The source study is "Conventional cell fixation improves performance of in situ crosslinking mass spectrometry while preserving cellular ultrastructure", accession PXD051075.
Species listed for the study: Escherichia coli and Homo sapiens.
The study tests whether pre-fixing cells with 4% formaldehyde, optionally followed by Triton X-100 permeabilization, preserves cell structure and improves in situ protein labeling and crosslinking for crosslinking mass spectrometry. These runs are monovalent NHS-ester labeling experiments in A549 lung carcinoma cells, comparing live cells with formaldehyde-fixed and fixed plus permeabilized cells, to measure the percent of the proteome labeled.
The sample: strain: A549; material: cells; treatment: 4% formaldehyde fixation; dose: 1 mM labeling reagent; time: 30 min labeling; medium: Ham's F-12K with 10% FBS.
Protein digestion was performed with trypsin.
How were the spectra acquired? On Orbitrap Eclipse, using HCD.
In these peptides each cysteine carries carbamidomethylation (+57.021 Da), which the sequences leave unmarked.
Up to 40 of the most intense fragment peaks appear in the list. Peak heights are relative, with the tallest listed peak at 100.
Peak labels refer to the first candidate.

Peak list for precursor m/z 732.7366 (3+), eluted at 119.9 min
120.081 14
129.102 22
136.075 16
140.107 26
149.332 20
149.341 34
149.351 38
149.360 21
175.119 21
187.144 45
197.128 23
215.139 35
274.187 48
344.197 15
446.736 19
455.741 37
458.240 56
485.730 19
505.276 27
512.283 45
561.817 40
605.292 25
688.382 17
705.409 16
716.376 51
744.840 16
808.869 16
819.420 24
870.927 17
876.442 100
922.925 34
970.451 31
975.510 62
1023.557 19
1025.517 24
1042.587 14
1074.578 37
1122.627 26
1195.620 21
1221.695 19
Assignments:
ion	m/z
y1	175.119
y2	274.187
b9^2	512.283
b10^2	561.817
y5	605.292
y7	819.420
y8	876.442
y9	975.510
b9	1023.557
y10	1074.578
b10	1122.627
b11	1221.695
Likeliest peptide: LPGRENK(prop)TAVVVGTITDDVR (confidence 30%)